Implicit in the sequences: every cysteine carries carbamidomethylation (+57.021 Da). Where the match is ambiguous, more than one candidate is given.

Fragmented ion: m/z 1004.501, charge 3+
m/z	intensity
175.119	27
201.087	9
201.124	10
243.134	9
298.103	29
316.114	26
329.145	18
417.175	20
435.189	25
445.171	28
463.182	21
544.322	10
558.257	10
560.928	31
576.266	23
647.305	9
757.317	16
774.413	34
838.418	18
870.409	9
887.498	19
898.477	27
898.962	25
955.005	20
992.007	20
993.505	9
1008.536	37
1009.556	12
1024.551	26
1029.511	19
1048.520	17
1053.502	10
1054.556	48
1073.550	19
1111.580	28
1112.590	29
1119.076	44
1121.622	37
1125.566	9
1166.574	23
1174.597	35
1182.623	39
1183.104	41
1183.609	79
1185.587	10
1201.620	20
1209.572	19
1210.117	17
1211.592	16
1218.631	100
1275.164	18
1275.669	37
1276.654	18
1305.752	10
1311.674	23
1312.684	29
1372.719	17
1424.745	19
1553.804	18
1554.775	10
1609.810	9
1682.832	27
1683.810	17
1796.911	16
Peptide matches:
  EADFLAQEAQLLEELEASHITEQQLR (0.99)
PTMs: none
Formula: C130H207N35O47
Calculated monoisotopic mass: 3010.4884 Da
Intensity explained: 68%
From protein: Centrosome-associated protein CEP250 (CEP250, Q9BV73)
Position in protein: 1114-1139
Measured neutral mass: 3010.481 Da
Labelled peaks:
175.119	27	y1+
201.087	9	b2+
201.124	10	?
243.134	9	internal LE
298.103	29	b3-H2O+
316.114	26	b3+
329.145	18	internal AQE
417.175	20	?
435.189	25	a4+
445.171	28	b4-H2O+
463.182	21	b4+
544.322	10	y4+
558.257	10	b5-H2O+
560.928	31	?
576.266	23	b5+
647.305	9	b6+
757.317	16	?
774.413	34	y6+
838.418	18	?
870.409	9	?
887.498	19	y7+
898.477	27	y15++
898.962	25	?
955.005	20	y16++
992.007	20	?
993.505	9	?
1008.536	37	?
1009.556	12	?
1024.551	26	y8+
1029.511	19	?
1048.520	17	?
1053.502	10	?
1054.556	48	y18++
1073.550	19	?
1111.580	28	y9+
1112.590	29	y9+ M+1
1119.076	44	y19++
1121.622	37	?
1125.566	9	?
1166.574	23	?
1174.597	35	y20-NH3++
1182.623	39	y10+
1183.104	41	y20++
1183.609	79	y20++ M+1
1185.587	10	?
1201.620	20	?
1209.572	19	?
1210.117	17	y21-NH3++
1211.592	16	?
1218.631	100	y21++
1275.164	18	y22++
1275.669	37	y22++ M+1
1276.654	18	?
1305.752	10	?
1311.674	23	y11+
1312.684	29	y11+ M+1
1372.719	17	?
1424.745	19	y12+
1553.804	18	y13+
1554.775	10	?
1609.810	9	?
1682.832	27	y14+
1683.810	17	b15-NH3+
1796.911	16	?

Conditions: Sample organism: Homo sapiens. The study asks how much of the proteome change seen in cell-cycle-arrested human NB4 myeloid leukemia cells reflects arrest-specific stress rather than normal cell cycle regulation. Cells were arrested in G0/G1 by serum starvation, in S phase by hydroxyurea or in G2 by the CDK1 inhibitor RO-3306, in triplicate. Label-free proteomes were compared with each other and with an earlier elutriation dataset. Sample details: strain: NB4; material: cells; medium: RPMI-1640; method: label-free nanoLC-MS/MS, Q Exactive, Top10 HCD. Cleaved with trypsin. Frag. method: HCD.